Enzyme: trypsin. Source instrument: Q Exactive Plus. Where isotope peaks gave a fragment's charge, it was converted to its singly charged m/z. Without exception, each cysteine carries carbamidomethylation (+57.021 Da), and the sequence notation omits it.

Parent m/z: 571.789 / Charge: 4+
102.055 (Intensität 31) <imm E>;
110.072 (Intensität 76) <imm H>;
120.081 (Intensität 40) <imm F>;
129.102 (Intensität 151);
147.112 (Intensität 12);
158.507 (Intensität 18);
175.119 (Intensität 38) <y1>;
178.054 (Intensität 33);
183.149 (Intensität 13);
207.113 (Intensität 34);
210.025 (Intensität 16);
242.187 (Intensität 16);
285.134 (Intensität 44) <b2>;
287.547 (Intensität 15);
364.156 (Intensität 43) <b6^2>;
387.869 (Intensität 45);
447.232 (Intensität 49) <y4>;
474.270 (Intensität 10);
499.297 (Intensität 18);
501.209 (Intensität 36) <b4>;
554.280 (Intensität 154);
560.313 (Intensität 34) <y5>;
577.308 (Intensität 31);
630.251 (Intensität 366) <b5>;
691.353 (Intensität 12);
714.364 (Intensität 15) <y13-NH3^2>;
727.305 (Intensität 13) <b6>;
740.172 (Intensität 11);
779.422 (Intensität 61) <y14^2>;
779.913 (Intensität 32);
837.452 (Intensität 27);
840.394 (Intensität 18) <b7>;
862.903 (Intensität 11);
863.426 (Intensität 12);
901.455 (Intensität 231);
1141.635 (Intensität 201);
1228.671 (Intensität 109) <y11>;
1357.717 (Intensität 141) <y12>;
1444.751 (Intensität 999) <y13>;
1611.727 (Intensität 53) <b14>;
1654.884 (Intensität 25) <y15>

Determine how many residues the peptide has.
It has 20 residues.

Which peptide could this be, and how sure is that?
HFTDEPISEAQREAIINSAR - confident, 99%

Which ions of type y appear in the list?
y1, y4, y5, y11, y12, y13, y14 and y15.

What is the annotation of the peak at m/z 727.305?
The ion at m/z 727.305 is b6, corresponding to the first 6 residues (HFTDEP), charge 1+.

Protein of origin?
Oxygen-insensitive NADPH nitroreductase (nfsA, P17117), residues 16 to 35.